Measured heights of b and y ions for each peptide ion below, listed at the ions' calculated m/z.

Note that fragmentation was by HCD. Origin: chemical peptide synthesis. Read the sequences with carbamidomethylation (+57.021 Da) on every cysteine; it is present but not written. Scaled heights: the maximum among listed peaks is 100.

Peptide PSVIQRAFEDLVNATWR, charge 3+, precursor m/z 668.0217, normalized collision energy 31
175.119 22 y1
185.092 36 b2
284.160 19 b3
533.283 15 y4
572.293 94 b10++
628.835 23 b11++
647.326 75 y5
739.381 15 y12++
746.394 41 y6
803.410 40 y13++
859.952 84 y14++
909.487 65 y15++
953.003 100 y16++
974.505 18 y8
1143.579 20 b10
1256.663 16 b11
1321.654 15 y11

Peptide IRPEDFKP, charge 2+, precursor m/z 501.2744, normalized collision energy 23
116.071 60 y1
244.166 4 y2
270.192 11 b2
391.234 37 y3
443.743 43 b7++
496.288 4 b4
611.315 90 b5
732.356 3 y6
758.383 100 b6
886.478 100 b7

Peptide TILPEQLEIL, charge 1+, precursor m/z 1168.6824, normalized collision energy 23
215.139 1 b2
328.223 1 b3
425.276 1 b4
554.318 2 b5
615.371 5 y5
682.377 18 b6
795.461 35 b7
841.467 100 y7
924.504 69 b8
954.551 35 y8
1037.588 87 b9

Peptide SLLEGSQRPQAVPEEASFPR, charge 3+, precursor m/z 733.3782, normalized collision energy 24
201.123 53 b2
314.207 25 b3
443.250 10 b4
466.727 61 y8++
484.762 5 b9++
577.309 6 y5
584.309 20 b11++
633.844 17 b12++
706.352 19 y6
715.362 24 b7
742.386 13 y13++
806.416 13 y14++
849.932 25 y15++
871.463 9 b8
878.442 100 y16++
932.447 96 y8
942.964 96 y17++
999.506 74 y18++
1266.680 23 b12

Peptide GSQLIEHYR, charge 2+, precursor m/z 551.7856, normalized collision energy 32
145.061 12 b2
175.119 47 y1
273.119 39 b3
338.182 23 y2
386.203 29 b4
415.730 10 y6++
475.241 35 y3
479.759 10 y7++
523.275 24 y8++
604.284 89 y4
717.368 100 y5
830.452 49 y6

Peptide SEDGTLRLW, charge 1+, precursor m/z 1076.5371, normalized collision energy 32
217.082 2 b2
318.181 3 y2
332.109 2 b3
474.282 3 y3
490.178 4 b5
587.366 3 y4
603.262 2 b6
745.436 100 y6
759.363 22 b7
860.462 17 y7
872.447 10 b8
989.505 2 y8

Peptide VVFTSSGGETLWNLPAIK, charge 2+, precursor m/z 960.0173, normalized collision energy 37
147.113 10 y1
199.144 51 b2
260.197 19 y2
331.234 8 y3
346.213 6 b3
428.287 100 y4
447.260 4 b4
541.371 14 y5
655.414 12 y6
841.493 16 y7
954.577 4 y8
965.457 1 b10
1055.625 7 y9
1241.689 2 y11
1298.710 4 y12
1385.742 2 y13
1472.774 2 y14
1573.822 2 y15

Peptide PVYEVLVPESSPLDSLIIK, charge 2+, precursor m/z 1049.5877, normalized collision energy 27
197.128 3 b2
260.197 1 y2
360.192 4 b3
489.234 18 b4
573.397 3 y5
588.303 25 b5
701.387 46 b6
800.455 23 b7
898.561 3 y8
985.593 2 y9
1072.625 3 y10
1298.720 100 y12
1397.789 16 y13
1510.873 10 y14
1609.941 2 y15

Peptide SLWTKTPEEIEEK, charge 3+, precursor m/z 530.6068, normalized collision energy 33
147.113 69 y1
201.123 100 b2
276.155 20 y2
405.198 11 y3
437.214 25 y7++
487.737 10 y8++
488.250 15 b4
518.282 24 y4
551.785 33 y9++
593.311 23 b10++
602.309 22 y10++
647.325 16 y5
695.348 96 y11++
722.354 10 b12++
873.420 76 y7
974.468 39 y8
1102.563 11 y9

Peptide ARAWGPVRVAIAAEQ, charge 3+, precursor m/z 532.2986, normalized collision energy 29
147.076 30 y1
228.146 1 b2
276.119 2 y2
299.183 1 b3
347.156 1 y3
418.193 1 y4
447.756 1 b8++
485.262 1 b4
497.291 1 b9++
531.277 1 y5
532.809 4 b10++
589.351 11 b11++
624.870 31 b12++
660.388 60 b13++
724.910 100 b14++

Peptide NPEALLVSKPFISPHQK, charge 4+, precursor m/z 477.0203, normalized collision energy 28
147.113 10 y1
212.103 5 b2
255.145 5 y4++
275.171 3 y2
318.512 2 y8+++
412.230 4 y3
423.243 3 y11+++
460.938 9 y12+++
476.777 29 b9++
477.264 100 y8++
509.283 15 y4
525.267 4 b5
541.311 4 y9++
565.326 5 y15+++
584.827 14 y10++
596.315 10 y5
634.362 18 y11++
638.351 4 b6
655.379 7 b12++
690.904 8 y12++
709.399 7 y6
856.468 5 y7
953.520 11 y8

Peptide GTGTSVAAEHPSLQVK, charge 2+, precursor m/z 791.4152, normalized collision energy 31
147.113 15 y1
159.076 7 b2
216.098 1 b3
246.181 15 y2
317.146 11 b4
374.240 7 y3
404.178 5 b5
487.324 4 y4
503.246 5 b6
504.777 3 y9++
540.296 13 y10++
574.356 7 y5
589.830 11 y11++
633.346 21 y12++
645.320 3 b8
668.828 3 b14++
671.409 91 y6
683.870 12 y13++
712.381 23 y14++
718.362 1 b15++
762.904 5 y15++
774.363 6 b9
808.468 42 y7
911.422 29 b10
937.510 30 y8
1008.547 63 y9
1079.584 100 y10
1095.506 2 b12
1178.653 21 y11
1208.591 7 b13
1265.685 22 y12
1336.649 11 b14
1423.754 3 y14
1435.718 7 b15

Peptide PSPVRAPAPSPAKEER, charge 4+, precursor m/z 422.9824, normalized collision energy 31
175.119 25 y1
185.092 39 b2
281.153 7 y4++
304.162 16 y2
304.679 8 b6++
305.163 4 y8+++
365.198 75 y6++
388.724 29 b8++
408.714 5 y7++
433.204 23 y3
457.241 28 y8++
469.928 7 y13+++
480.767 16 b10++
502.279 100 y14+++
531.290 58 y15+++
561.299 31 y4
632.336 32 y5
729.389 55 y6
776.441 23 b8
816.421 16 y7
913.474 8 y8

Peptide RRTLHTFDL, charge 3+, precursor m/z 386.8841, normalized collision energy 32
132.102 53 y1
157.108 4 b2++
207.632 5 b3++
247.129 16 y2
264.174 6 b4++
313.210 3 b2
332.704 100 b5++
383.228 31 b6++
414.257 2 b3
456.762 22 b7++
514.275 74 b8++
527.341 14 b4
664.400 2 b5